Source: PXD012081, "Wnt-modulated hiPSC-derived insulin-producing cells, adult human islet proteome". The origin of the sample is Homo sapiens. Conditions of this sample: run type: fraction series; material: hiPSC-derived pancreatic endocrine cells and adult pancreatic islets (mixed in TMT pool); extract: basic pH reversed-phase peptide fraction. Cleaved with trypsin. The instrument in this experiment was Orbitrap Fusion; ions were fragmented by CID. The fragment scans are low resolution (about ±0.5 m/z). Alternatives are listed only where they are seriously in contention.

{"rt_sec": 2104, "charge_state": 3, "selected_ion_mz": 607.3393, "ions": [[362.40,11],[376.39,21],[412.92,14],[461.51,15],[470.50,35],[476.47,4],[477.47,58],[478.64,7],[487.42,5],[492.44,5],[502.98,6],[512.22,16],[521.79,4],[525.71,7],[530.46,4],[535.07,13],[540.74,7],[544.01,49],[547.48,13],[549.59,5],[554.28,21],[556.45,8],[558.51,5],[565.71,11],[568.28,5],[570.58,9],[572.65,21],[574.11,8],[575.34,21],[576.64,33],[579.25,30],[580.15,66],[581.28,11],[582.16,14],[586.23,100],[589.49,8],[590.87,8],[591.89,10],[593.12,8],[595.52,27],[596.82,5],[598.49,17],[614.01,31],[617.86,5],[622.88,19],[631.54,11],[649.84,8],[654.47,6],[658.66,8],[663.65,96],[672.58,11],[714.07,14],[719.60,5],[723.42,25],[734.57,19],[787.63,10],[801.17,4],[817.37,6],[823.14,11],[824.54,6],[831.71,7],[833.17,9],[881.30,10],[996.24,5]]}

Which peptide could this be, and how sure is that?
(+229.16)-GLSVHTDM(+15.99)ASVTK(+229.16) - confident

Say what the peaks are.
362.40 b5++, 376.39 y1, 412.92 b6++, 461.51 b7-H2O++, 470.50 b7++, 477.47 y2, 478.64 y2 isotope, 487.42 b3, 512.22 y12+++, 535.07 b8-H2O++, 544.01 b8++, 549.59 y8++, 570.58 b9-H2O++, 576.64 y3, 579.25 b9++, 586.23 b4, 614.01 b10-H2O++, 617.86 y9++, 622.88 b10++, 663.65 y4, 672.58 b11++, 714.07 b12-H2O++, 734.57 y5, 824.54 b6

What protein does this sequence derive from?
Segment polarity protein dishevelled homolog DVL-2 (DVL2, O14641), residues 416 to 428.

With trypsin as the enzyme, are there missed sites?
No, none.

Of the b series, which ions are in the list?
b3, b4, b5, b6, b7, b8, b9, b10 and b11.